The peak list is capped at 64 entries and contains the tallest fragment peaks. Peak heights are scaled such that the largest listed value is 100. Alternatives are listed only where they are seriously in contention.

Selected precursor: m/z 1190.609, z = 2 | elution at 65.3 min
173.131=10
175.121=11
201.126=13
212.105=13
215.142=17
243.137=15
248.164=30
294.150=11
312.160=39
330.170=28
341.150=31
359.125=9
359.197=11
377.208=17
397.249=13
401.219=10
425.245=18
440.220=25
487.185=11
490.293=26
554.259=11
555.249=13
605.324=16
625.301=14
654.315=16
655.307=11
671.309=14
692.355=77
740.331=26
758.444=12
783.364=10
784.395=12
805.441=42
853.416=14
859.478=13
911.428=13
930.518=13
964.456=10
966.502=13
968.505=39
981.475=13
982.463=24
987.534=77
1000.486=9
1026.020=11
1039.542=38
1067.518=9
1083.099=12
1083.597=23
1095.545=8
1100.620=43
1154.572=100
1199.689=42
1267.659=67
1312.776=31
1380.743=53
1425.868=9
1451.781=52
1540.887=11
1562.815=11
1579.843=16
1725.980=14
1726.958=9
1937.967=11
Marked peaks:
173.131,internal LS-CO
201.126,internal LS
215.142,a2
243.137,b2
248.164,y2
312.160,b3-H2O
330.170,b3
359.125,internal N[Deamidated]DQ
359.197,y3-H2O
377.208,y3
425.245,b4-H2O
487.185,internal N[Deamidated]DQQ
490.293,y4
605.324,y5
655.307,b6-H2O
692.355,y6
783.364,b7-H2O
805.441,y7
911.428,b8-H2O
968.505,y8
982.463,b9-H2O
1026.020,y18^2+
1039.542,y9
1095.545,b10-H2O
1154.572,y10
1267.659,y11
1380.743,y12
1451.781,y13
1562.815,y14-NH3
1579.843,y14
1937.967,y17
Possible identities: {"ELSLN[Deamidated]DQQALIDAYISDLETK": "toss-up, 50%", "ELSLNDQ[Deamidated]QALIDAYISDLETK": "toss-up, 45%"}
The doubt is over which residue is modified.
Neutral mass: 2379.203 Da

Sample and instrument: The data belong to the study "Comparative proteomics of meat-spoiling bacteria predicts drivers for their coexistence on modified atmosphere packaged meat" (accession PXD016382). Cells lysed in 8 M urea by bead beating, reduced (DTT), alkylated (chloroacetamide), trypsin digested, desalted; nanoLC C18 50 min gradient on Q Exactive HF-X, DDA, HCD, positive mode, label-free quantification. Conditions of this sample: material: bacterial cells; medium: meat simulation medium; time: exponential growth phase. For digestion, trypsin was used. Fragmentation: HCD; instrument: Q Exactive HF-X.